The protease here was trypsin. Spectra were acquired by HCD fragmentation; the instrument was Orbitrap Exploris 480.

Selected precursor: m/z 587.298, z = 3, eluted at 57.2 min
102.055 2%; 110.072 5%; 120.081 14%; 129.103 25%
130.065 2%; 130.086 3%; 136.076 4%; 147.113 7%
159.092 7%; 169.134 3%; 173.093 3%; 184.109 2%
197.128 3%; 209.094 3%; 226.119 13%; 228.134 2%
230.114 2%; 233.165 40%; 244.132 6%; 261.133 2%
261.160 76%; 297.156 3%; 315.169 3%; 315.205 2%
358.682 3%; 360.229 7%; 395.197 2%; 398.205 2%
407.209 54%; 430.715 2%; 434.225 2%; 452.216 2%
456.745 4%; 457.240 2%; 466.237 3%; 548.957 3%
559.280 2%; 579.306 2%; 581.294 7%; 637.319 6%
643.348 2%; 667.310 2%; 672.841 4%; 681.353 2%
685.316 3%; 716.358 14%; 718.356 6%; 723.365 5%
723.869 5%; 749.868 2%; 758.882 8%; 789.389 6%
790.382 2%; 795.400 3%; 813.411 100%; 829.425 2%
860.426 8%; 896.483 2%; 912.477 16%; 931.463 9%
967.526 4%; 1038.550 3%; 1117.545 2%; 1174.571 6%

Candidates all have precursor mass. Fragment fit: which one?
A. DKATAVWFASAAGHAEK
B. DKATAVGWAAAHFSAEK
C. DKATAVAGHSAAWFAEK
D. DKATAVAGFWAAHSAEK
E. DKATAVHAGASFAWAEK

DKATAVGWAAAHFSAEK, listed as B. b and y ions matched in the spectrum: 8 for A, 21 for B, 8 for C, 9 for D and 8 for E.

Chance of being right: 0.99
Fragment matches:
m/z 129.103: y1-H2O
m/z 120.081: F immonium
m/z 226.119: b2-H2O
m/z 931.463: y9
m/z 860.426: y8
m/z 758.882: y15(2+)
m/z 581.294: y5
m/z 147.113: y1
m/z 159.092: W immonium
m/z 1174.571: y11
m/z 244.132: b2
m/z 637.319: y12(2+)
m/z 718.356: y6
m/z 789.389: y7
m/z 110.072: H immonium
m/z 723.869: y14(2+) isotope
m/z 723.365: y14(2+)
m/z 672.841: y13(2+)
m/z 315.169: b3
m/z 297.156: b3-H2O
m/z 130.086: y1-NH3
m/z 466.237: y9(2+)
m/z 548.957: y16(3+)
m/z 643.348: b7
m/z 228.134: internal-AVG
m/z 434.225: y4
m/z 1117.545: y10
m/z 749.868: y15-H2O(2+)
m/z 395.197: y7(2+)
m/z 102.055: E immonium
m/z 559.280: y10(2+)
m/z 829.425: b8
m/z 430.715: y8(2+)
m/z 398.205: b4-H2O
Another precursor seems to contribute: FLVPPQESQK [z=2] - b2 261.160, b3 360.229, y6 716.358, y7 813.411, y8 912.477